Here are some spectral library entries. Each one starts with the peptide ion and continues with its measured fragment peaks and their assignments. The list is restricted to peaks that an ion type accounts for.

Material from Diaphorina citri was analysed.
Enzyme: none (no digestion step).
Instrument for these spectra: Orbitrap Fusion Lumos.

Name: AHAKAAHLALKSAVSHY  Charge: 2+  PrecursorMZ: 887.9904
110.071	100	imm(H)
136.076	46	imm(Y)
197.101	9	SH-CO internal
209.103	87	b2
225.099	20	SH internal
280.140	78	b3
301.129	15	y2-H2O
319.139	89	y2
406.171	38	y3
479.275	39	b5
550.307	13	b6
687.363	12	b7
783.941	16	y15²⁺
784.436	20	y15²⁺ iso1
797.449	16	b16²⁺
800.451	34	b8
1225.675	20	y11
1369.801	16	b14
Posterior probability: 0.99